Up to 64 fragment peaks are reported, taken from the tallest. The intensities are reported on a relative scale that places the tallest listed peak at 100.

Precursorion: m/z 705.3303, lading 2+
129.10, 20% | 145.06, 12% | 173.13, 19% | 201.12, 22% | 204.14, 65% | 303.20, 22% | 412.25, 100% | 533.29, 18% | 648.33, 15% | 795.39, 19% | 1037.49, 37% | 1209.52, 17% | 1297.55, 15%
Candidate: LSGDGGQFDTEVGK, very strong, 99%
Modified residues: none
Molecular formula: C59H92N16O24
Protein: Uncharacterized protein (CCNA_02436, A0A0H3CC34)
Residues: 91-104
Order taken from the database: L1-S2, G3-D4, G5-Q7, T10-E11, G13-K14
Fragment ions: 204.14 -> y2; 1037.49 -> y10; 303.20 -> y3; 201.12 -> b2; 129.10 -> y1-H2O; 173.13 -> a2; 795.39 -> y7; 533.29 -> y5; 1209.52 -> y12; 648.33 -> y6; 145.06 -> int SG

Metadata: Sample: Caulobacter vibrioides. Recorded for this sample: strain: NA1000 derivative; material: cells; extract: anti-FLAG co-immunoprecipitation after formaldehyde crosslinking. Protease used: trypsin. Spectra were recorded on Q Exactive Plus using HCD fragmentation.